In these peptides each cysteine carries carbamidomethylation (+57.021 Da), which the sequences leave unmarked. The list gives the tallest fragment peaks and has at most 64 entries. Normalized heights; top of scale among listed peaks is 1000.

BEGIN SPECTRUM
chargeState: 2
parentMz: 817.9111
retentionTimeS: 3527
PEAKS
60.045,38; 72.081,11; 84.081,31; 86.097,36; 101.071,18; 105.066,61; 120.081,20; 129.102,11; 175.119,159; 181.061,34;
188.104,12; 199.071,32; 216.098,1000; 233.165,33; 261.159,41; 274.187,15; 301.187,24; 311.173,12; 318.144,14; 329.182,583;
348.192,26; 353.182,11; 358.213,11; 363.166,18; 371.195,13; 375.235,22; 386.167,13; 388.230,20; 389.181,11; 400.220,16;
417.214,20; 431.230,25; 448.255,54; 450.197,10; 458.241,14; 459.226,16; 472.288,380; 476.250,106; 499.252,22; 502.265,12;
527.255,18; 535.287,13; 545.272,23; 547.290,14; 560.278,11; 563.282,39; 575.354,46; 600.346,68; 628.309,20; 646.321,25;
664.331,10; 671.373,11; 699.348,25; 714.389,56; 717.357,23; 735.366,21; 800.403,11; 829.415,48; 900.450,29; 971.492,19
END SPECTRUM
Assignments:
175.119	y1+
274.187	y2+
375.235	y3+
472.288	y4+
600.346	y5+
714.389	y6+
829.415	y7+
900.450	y8+
971.492	y9+
216.098	b2+
329.182	b3+
476.250	b4+
563.282	b5+
664.331	b6+
735.366	b7+
199.071	b2-NH3+
311.173	b3-H2O+
458.241	b4-H2O+
459.226	b4-NH3+
545.272	b5-H2O+
646.321	b6-H2O+
717.357	b7-H2O+
60.045	a1+
188.104	a2+
301.187	a3+
448.255	a4+
535.287	a5+
233.165	internal IF-CO
261.159	internal IF
348.192	internal IFS
72.081	immonium V
86.097	immonium L/I
101.071	immonium Q
120.081	immonium F
Candidates, best first:
1) SQIFSTAADNQPTVR, 0.99
Precursor error: +1.0 ppm; Matched intensity: 86%; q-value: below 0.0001; Protein: Heat shock 70 kDa protein C (CNAG_06443, J9VW24); Location: 472-486; Observed mass: 1633.808 Da

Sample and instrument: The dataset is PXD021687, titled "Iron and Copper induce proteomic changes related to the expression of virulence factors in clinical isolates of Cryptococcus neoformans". Organism: Cryptococcus neoformans VNI. The sample: strain: clinical isolate 2807 (VNI); material: cytoplasmic protein extract of yeast cells; medium: minimal medium. Proteins were subjected to digestion with trypsin. Acquisition instrument: Q Exactive HF.